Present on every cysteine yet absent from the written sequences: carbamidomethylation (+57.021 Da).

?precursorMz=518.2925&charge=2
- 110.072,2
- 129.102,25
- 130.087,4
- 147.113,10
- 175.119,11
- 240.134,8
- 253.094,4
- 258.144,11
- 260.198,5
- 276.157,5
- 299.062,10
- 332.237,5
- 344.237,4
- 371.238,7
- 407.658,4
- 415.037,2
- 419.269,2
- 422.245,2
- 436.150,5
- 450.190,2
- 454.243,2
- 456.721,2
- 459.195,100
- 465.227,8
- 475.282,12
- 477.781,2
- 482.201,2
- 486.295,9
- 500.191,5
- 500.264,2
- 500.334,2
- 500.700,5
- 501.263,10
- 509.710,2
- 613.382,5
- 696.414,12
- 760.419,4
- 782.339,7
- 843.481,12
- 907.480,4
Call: KFM(ox)NKPVR
Estimated probability: 0.90
Modifications: oxidation on M3
Elemental formula: C46H78N14O11S
Calculated mass: 1034.5695 Da
Matched intensity: 21%
Bonds covered: 5 of 7
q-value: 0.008
Neutral mass: 1034.570 Da
Residues whose order the peaks leave open: N4-K5, P6-V7
Interpreted peaks:
- 110.072,2 = unassigned
- 129.102,25 = unassigned
- 130.087,4 = unassigned
- 147.113,10 = unassigned
- 175.119,11 = y1
- 240.134,8 = unassigned
- 253.094,4 = unassigned
- 258.144,11 = unassigned
- 260.198,5 = unassigned
- 276.157,5 = unassigned
- 299.062,10 = unassigned
- 332.237,5 = unassigned
- 344.237,4 = unassigned
- 371.238,7 = y3
- 407.658,4 = unassigned
- 415.037,2 = unassigned
- 419.269,2 = unassigned
- 422.245,2 = y7-CH4SO 2+
- 436.150,5 = unassigned
- 450.190,2 = unassigned
- 454.243,2 = y7 2+
- 456.721,2 = unassigned
- 459.195,100 = unassigned
- 465.227,8 = unassigned
- 475.282,12 = unassigned
- 477.781,2 = unassigned
- 482.201,2 = unassigned
- 486.295,9 = parent-CH4SO 2+
- 500.191,5 = unassigned
- 500.264,2 = unassigned
- 500.334,2 = unassigned
- 500.700,5 = unassigned
- 501.263,10 = unassigned
- 509.710,2 = unassigned
- 613.382,5 = y5
- 696.414,12 = y6-CH4SO
- 760.419,4 = y6
- 782.339,7 = unassigned
- 843.481,12 = y7-CH4SO
- 907.480,4 = y7

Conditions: Proteins were digested with trypsin. MS/MS acquired on Q Exactive.